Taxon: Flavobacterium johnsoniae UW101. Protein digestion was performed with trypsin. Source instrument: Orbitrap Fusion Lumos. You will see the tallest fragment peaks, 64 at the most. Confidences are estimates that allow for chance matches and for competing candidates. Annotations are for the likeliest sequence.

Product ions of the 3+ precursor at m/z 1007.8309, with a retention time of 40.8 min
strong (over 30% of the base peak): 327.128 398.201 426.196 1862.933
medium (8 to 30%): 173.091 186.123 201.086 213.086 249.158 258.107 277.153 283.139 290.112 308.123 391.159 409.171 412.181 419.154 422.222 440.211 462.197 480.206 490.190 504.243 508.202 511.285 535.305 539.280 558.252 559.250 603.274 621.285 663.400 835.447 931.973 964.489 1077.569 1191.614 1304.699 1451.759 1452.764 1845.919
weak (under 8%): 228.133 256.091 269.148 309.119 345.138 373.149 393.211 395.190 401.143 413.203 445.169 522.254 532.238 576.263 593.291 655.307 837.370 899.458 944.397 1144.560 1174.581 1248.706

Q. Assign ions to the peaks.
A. b4-18 at 327.128, y17 at 1862.933, internal-PDNV at 426.196, y8 at 835.447, y11 at 1191.614, internal-PD at 213.086, y6 at 663.400, y4 at 422.222, y12 at 1304.699, y9 at 964.489, internal-GSY-18 at 290.112, y17(2+) at 931.973, b2 at 201.086, internal-PANE at 412.181, b3 at 258.107, y13 isotope at 1452.764, b5-18 at 490.190, b6-18 at 603.274, y5 at 535.305, y10 at 1077.569, internal-NEF at 391.159, y13 at 1451.759, a2 at 173.091, internal-LPDN at 440.211, internal-ANEF at 462.197, internal-PANEF at 559.250, internal-YI-28 at 249.158, internal-PAN at 283.139, y17-17 at 1845.919, b6 at 621.285, a5 at 480.206, internal-NEFL at 504.243, internal-GSY at 308.123, b5 at 508.202, internal-YI at 277.153, internal-LN at 228.133, a6 at 593.291, b4 at 345.138, y21(2+) at 1144.560, y11-17 at 1174.581, internal-NEF-18 at 373.149

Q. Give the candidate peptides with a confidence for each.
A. AEGSYILPDNVPANEFLNLEGN[Deamidated]KLSTSK (0.98)

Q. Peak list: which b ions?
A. b2, b3, b4, b5 and b6.

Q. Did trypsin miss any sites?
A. Yes: after K23 (1 in all).

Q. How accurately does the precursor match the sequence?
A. The theoretical value, m/z 1007.8399, yields a relative error of -8.9 ppm.

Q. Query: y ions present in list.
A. y4, y5, y6, y8, y9, y10, y11, y12, y13, y17 and y21.